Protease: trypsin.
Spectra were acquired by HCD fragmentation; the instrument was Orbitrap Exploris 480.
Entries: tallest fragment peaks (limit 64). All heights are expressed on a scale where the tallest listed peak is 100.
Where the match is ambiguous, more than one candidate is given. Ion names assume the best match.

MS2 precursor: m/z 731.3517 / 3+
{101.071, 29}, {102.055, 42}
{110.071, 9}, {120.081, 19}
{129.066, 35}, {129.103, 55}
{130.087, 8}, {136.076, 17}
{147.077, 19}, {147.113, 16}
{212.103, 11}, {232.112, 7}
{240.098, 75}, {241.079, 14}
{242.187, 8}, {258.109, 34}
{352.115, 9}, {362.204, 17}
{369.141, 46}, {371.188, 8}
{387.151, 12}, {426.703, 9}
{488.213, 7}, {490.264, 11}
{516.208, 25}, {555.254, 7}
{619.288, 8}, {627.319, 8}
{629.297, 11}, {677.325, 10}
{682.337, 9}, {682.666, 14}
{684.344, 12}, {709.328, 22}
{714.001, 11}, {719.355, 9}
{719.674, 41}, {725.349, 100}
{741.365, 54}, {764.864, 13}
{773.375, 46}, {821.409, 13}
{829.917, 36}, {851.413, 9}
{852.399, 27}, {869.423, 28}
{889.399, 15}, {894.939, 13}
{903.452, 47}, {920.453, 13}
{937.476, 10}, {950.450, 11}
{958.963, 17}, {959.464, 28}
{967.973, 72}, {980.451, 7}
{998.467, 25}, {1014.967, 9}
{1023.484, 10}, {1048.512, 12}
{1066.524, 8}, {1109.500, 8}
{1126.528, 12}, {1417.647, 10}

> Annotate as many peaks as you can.
imm(Q) 101.07
a1 102.06
imm(H) 110.07
imm(F) 120.08
y1-H2O 129.10
y1-NH3 130.09
imm(Y) 136.08
y1 147.11
b2-H2O 240.10
LK internal 242.19
b2 258.11
y3 362.20
b3-H2O 369.14
y7++ 371.19
b3 387.15
y8-NH3++ 426.70
y4 490.26
b4-H2O 516.21
y10-NH3++ 555.25
y11-NH3++ 619.29
y5 627.32
b5-H2O 629.30
y6 684.34
y12++ 709.33
p-H2O+++ 725.35
y7 741.37
y13-NH3++ 764.86
y13++ 773.38
y14-NH3++ 821.41
y14++ 829.92
y8-H2O 851.41
y8-NH3 852.40
y8 869.42
y15-NH3++ 894.94
y15++ 903.45
b7-H2O 920.45
y16-H2O++ 958.96
y16-NH3++ 959.46
y16++ 967.97
y9-H2O 980.45
y9 998.47
b17-NH3++ 1014.97
b8-H2O 1048.51
b8 1066.52
y10-NH3 1109.50
y10 1126.53
y12 1417.65

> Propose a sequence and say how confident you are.
EQEFLKYQQEQGGHQSQK (very strong)

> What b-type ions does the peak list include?
b2, b3 and b8.

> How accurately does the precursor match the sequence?
theoretical_mz=731.3504; error=+1.8 ppm.

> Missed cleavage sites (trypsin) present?
After K6; 1 in total.